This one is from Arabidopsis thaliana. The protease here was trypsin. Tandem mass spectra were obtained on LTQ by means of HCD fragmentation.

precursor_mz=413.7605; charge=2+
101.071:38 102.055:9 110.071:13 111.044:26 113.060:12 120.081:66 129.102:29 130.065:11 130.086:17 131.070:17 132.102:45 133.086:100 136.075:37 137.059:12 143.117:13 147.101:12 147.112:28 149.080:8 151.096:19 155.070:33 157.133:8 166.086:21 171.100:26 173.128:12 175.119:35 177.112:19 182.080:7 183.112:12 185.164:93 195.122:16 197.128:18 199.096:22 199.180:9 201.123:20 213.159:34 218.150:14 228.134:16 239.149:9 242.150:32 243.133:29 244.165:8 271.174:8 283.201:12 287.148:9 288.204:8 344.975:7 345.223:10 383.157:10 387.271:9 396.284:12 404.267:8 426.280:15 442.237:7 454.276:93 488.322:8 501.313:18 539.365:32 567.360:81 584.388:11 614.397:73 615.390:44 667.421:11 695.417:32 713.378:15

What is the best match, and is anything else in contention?
RPSLLQL
Match confidence: probable, 85%

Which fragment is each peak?
b4 at 454.28, b5 at 567.36, y1 at 132.10, imm(Q) at 101.07, b6 at 695.42, a5 at 539.37, y2-H2O at 242.15, y2-NH3 at 243.13, a4 at 426.28, a6 at 667.42

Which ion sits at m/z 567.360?
m/z 567.360 = b5; the first 5 residues (RPSLL), charge 1+.

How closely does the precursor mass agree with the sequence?
Expected m/z 413.7609; deviation -1.0 ppm.

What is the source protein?
Probable NOT transcription complex subunit VIP2 (VIP2, Q9FPW4), residues 608 to 614 (other genes whose proteins hold it: 1).